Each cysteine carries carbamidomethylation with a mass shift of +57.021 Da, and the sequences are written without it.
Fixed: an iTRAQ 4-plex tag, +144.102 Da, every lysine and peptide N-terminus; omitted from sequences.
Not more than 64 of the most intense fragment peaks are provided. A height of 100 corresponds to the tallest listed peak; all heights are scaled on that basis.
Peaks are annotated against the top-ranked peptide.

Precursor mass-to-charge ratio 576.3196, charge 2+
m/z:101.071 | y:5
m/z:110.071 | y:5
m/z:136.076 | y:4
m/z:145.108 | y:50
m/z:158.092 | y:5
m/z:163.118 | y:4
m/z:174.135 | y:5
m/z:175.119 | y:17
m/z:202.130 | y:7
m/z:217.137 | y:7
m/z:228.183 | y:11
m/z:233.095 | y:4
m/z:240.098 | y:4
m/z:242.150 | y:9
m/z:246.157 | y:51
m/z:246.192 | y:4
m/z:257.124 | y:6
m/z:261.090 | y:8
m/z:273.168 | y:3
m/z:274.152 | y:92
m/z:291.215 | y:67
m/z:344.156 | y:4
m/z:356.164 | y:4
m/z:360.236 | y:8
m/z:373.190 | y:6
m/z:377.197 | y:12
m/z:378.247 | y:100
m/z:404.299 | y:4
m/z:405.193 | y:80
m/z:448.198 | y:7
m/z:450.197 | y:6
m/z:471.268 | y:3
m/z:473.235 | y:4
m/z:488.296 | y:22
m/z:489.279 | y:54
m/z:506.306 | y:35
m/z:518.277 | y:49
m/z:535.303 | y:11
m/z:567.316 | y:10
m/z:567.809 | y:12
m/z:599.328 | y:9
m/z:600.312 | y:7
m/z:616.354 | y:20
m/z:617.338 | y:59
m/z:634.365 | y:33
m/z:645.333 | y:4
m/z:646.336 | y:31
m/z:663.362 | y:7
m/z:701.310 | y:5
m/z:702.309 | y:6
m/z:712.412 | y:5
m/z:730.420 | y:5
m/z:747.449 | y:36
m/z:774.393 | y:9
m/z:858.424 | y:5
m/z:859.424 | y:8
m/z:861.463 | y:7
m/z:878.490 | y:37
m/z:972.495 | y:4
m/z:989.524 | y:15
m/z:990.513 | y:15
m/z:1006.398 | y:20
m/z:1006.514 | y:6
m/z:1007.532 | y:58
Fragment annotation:
291.215: y1 +K
378.247: y2 +S
506.306: y3 +Q
634.365: y4 +Q
747.449: y5 +L
878.490: y6 +M
274.152: b1 +E
405.193: b2 +M
518.277: b3 +L
646.336: b4 +Q
774.393: b5 +Q
360.236: y2-18
488.296: y3-18
489.279: y3-17
616.354: y4-18
617.338: y4-17
730.420: y5-17
861.463: y6-17
246.157: a1
377.197: a2
567.316: precursor-18(2+)
567.809: precursor-17(2+)
242.150: int LQ
257.124: int QQ
344.156: int QQS
373.190: int MLQ
101.071: imm(Q)
145.108: tag ion
Candidate sequences: {"EMLQQSK": "99%"}
Modified residues: only the fixed ones; Theoretical neutral mass: 1150.6260 Da; Backbone bonds with an ion: 6 of 6; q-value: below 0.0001; Stretches of unproven order: none

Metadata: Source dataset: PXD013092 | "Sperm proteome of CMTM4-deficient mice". The sample analysed here came from Mus musculus. The sample: material: sperm; itraq mix: Cmtm4 knockout and wild type. The digestion used trypsin. The mass spectrometer was Q Exactive.